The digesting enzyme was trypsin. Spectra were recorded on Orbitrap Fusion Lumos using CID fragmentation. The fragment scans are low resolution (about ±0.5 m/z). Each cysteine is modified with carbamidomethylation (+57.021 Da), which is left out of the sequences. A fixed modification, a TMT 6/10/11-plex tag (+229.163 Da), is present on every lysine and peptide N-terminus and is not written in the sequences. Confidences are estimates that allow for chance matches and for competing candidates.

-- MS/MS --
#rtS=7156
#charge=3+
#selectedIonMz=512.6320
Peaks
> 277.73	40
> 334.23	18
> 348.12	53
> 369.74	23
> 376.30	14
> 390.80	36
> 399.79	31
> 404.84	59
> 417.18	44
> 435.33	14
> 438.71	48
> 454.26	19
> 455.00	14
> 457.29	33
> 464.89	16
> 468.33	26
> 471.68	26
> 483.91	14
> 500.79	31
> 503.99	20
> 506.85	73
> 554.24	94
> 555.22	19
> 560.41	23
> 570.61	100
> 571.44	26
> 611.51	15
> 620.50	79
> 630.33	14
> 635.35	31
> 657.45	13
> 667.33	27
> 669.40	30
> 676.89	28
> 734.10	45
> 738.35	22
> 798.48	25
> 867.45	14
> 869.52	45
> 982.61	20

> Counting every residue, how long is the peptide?
Its length is 11 residues.

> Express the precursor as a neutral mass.
1534.874 Da = 3 × (m/z − 1.00728).

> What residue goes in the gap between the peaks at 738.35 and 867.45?
For a gap of 129.10, the match is glutamate (E), with residue mass 129.04.

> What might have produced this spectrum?
NIIVEALHNQR [0.99]

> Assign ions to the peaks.
277.73 y4 2+; 334.23 y5 2+; 369.74 y6 2+; 390.80 b5-H2O 2+; 399.79 b5 2+; 417.18 y3; 435.33 b6 2+; 457.29 b2; 483.91 y8 2+; 506.85 precursor-H2O 3+; 554.24 y4; 555.22 y4 13C; 560.41 b8 2+; 667.33 y5; 669.40 b4; 738.35 y6; 798.48 b5; 867.45 y7; 869.52 b6; 982.61 b7

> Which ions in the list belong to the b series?
b2, b4, b5, b6, b7 and b8.

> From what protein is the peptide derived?
Fibronectin (Fn1, P04937), residues 2259 to 2269.

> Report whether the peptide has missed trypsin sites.
No missed sites.